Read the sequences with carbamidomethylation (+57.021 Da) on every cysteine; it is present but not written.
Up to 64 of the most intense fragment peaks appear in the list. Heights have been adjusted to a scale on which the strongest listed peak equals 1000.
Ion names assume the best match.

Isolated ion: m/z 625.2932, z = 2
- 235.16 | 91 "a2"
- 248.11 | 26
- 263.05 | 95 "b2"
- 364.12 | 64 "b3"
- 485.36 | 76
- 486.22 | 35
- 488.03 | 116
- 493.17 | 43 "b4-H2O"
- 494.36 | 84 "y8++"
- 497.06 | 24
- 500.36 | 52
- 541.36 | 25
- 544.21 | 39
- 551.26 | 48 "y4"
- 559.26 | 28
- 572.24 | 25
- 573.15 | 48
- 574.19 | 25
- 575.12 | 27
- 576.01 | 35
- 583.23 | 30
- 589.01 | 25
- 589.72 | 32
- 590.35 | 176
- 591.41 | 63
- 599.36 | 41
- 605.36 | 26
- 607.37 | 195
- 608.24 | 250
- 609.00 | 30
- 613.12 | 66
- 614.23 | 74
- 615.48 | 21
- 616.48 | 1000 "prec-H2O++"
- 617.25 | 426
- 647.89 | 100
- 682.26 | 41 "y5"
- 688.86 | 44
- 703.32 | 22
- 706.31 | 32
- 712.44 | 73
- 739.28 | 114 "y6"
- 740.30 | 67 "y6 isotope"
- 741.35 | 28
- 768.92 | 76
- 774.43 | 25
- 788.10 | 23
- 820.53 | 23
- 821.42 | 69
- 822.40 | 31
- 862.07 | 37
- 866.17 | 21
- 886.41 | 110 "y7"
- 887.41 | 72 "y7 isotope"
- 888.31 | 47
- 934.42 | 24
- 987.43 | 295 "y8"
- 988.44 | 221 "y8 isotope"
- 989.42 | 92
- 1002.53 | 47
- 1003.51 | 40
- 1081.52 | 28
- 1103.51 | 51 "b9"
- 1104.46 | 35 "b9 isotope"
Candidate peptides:
1. VYTFGMCLMK | secure, 99%
Modified residues: only the fixed ones; Theoretical neutral mass: 1248.5705 Da; Mass error: +1.1 ppm; Explained intensity: 45%; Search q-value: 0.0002; Stretches of unproven order: V1-Y2, C7-M9

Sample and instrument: The biological source of the sample is Chlamydomonas reinhardtii. The enzyme used for digestion was trypsin. Fragment tolerance: 0.5 m/z.